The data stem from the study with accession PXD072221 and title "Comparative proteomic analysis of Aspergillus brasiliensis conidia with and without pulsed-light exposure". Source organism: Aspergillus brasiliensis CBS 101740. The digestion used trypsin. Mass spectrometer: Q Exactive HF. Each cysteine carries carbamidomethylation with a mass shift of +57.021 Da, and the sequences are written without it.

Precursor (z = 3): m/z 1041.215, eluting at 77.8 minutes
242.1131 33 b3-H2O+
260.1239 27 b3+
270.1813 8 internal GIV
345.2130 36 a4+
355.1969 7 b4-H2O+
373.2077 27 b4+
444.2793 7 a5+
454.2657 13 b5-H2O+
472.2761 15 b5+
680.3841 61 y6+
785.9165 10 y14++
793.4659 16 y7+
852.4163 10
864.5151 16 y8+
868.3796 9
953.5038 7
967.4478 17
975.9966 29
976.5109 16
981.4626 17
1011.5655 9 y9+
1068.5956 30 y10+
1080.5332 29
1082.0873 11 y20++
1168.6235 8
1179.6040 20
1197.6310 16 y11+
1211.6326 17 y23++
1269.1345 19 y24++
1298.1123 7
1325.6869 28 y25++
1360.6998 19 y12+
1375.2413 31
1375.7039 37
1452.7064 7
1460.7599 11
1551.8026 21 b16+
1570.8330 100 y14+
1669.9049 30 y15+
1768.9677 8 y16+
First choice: TTGIVLDSGDGVTHVVPIYEGFALPHAISR (confidence 0.99)
Theoretical neutral mass: 3120.6244 Da
Matched intensity: 69%
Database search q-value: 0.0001
Source protein: Actin, gamma (ASPBRDRAFT_46489, A0A1L9UBY1)
Taxon: Aspergillus brasiliensis
Precursor neutral mass: 3120.623 Da
Order not shown by the fragments: T1-G3, S8-D10, G11-H14, P17-I18, P25-R30